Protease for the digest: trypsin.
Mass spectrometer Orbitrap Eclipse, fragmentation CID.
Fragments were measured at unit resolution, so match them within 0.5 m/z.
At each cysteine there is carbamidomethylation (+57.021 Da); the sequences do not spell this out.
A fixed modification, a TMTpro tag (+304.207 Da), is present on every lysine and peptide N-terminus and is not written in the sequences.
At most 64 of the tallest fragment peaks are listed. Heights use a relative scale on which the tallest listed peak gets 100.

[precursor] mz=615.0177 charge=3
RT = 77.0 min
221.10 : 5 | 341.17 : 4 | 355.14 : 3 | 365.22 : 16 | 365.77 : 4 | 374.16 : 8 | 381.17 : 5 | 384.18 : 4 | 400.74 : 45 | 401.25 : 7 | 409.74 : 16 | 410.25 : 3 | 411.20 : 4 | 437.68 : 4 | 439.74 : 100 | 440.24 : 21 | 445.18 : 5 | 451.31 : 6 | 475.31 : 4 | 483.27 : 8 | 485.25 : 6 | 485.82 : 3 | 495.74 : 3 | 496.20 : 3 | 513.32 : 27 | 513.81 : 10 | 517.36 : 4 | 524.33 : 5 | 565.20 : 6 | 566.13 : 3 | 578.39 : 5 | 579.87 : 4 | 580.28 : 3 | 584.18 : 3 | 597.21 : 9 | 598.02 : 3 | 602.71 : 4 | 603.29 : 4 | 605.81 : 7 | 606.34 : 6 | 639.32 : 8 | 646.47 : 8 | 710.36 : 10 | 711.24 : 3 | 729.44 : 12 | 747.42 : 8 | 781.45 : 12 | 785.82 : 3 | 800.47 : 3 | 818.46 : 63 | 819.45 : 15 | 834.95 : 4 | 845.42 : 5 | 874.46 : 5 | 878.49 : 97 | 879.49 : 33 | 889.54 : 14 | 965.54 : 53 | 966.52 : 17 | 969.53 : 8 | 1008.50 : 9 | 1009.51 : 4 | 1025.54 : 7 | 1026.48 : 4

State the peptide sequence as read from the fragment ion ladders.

Precursor: m/z 615.0177; charge: 3+; neutral mass: 1842.031 Da.

y ladder as read from the C-terminus, with water plus a proton (19.018) as the base:
y? 411.20: +392.18 = a gap of unknown composition
y? 524.33: +113.13 = L/I
y? 639.32: +114.99 = D
y? 710.36: +71.04 = A
y? 781.45: +71.09 = A
y? 878.49: +97.04 = P
y? 1025.54: +147.05 = F
Gap from the last y ion to MH+: 817.50 = a gap of unknown composition

b series, N-terminal residue first, counted from a proton (1.007):
b2 517.36: +516.35 = possibly D + P, or L/I + V, after taking off the terminal +304.21 (order not shown)
b3 646.47: +129.11 = E
b4 747.42: +100.95 = T
b5 818.46: +71.04 = A
b6 965.54: +147.08 = F

These singly charged ions give only part of the sequence: [516.35 Da]ETAFPAADL[392.18 Da]. L is written for L/I.

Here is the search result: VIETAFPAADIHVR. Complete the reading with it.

The gap of 516.35 is [+304.2071]-VI, calculated 516.360.
The gap of 392.18 is HVR, calculated 392.228.
The whole peptide comes to 1842.032 Da, against 1842.031 measured.

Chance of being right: 99%
Fragment ions: 409.74 b5^2+; 411.20 y3; 439.74 y8^2+; 513.32 y9^2+; 517.36 b2; 524.33 y4; 639.32 y5; 646.47 b3; 710.36 y6; 711.24 y6 isotope; 729.44 b4-H2O; 747.42 b4; 781.45 y7; 800.47 b5-H2O; 818.46 b5; 819.45 b5 isotope; 834.95 b13^2+; 878.49 y8; 879.49 y8 isotope; 965.54 b6; 966.52 b6 isotope; 1008.50 y9-NH3; 1009.51 y9-NH3 isotope; 1025.54 y9; 1026.48 y9 isotope